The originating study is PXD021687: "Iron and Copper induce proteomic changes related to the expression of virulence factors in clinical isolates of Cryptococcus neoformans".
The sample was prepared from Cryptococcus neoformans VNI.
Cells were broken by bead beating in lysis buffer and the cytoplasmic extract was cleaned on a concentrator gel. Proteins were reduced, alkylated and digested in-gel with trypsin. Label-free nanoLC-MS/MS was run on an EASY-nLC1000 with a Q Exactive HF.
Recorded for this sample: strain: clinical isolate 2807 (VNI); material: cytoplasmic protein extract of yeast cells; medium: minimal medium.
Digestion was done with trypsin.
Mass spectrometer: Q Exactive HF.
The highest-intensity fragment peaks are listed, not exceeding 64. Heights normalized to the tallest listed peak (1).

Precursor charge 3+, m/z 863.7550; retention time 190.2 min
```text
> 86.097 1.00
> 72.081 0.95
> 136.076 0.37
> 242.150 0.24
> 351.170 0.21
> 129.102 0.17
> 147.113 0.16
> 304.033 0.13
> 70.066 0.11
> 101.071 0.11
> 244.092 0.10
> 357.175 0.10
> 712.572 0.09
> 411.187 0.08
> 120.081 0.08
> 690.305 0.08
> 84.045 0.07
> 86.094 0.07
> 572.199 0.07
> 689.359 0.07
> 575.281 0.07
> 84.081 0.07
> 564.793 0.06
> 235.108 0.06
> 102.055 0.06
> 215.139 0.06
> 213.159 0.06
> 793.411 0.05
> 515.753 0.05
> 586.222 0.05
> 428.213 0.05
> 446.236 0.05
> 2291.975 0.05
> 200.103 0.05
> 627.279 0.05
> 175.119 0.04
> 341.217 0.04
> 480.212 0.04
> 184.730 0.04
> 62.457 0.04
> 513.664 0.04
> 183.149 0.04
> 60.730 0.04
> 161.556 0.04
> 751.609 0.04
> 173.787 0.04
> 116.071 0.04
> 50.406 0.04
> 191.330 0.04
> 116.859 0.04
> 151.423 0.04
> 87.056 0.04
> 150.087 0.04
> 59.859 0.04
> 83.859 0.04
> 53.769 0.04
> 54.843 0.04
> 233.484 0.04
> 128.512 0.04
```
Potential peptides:
1) QDLAFDPLAGVLQYAVTC[Carbamidomethyl]FEGM[Oxidation]K	90%
Monoisotopic mass: 2588.2291 Da; Precursor mass error: +5.4 ppm; Intensity explained: 71%; Source protein: Branched-chain-amino-acid transaminase (CNAG_05664, J9W4B8); Measured neutral mass: 2588.243 Da
Ions assigned:
```text
> 86.097 1.00 [L/I immonium]
> 72.081 0.95 [V immonium]
> 136.076 0.37 [Y immonium]
> 242.150 0.24 [internal LQ]
> 351.170 0.21 [y3]
> 129.102 0.17 [y1-H2O]
> 147.113 0.16 [y1]
> 304.033 0.13 [?]
> 70.066 0.11 [P immonium]
> 101.071 0.11 [a1]
> 244.092 0.10 [b2]
> 357.175 0.10 [b3]
> 712.572 0.09 [?]
> 411.187 0.08 [b4-NH3]
> 120.081 0.08 [F immonium]
> 690.305 0.08 [b6]
> 84.045 0.07 [E-H2O immonium]
> 86.094 0.07 [?]
> 572.199 0.07 [?]
> 689.359 0.07 [?]
> 575.281 0.07 [b5]
> 84.081 0.07 [K-NH3 immonium]
> 564.793 0.06 [?]
> 235.108 0.06 [internal YA]
> 102.055 0.06 [E immonium]
> 215.139 0.06 [?]
> 213.159 0.06 [internal VL]
> 793.411 0.05 [?]
> 515.753 0.05 [?]
> 586.222 0.05 [?]
> 428.213 0.05 [b4]
> 446.236 0.05 [?]
> 2291.975 0.05 [?]
> 200.103 0.05 [?]
> 627.279 0.05 [y5]
> 175.119 0.04 [?]
> 341.217 0.04 [internal VLQ]
> 480.212 0.04 [y4]
> 184.730 0.04 [?]
> 62.457 0.04 [?]
> 513.664 0.04 [?]
> 183.149 0.04 [?]
> 60.730 0.04 [?]
> 161.556 0.04 [?]
> 751.609 0.04 [?]
> 173.787 0.04 [?]
> 116.071 0.04 [?]
> 50.406 0.04 [?]
> 191.330 0.04 [?]
> 116.859 0.04 [?]
> 151.423 0.04 [?]
> 87.056 0.04 [?]
> 150.087 0.04 [?]
> 59.859 0.04 [?]
> 83.859 0.04 [?]
> 53.769 0.04 [?]
> 54.843 0.04 [?]
> 233.484 0.04 [?]
> 128.512 0.04 [?]
```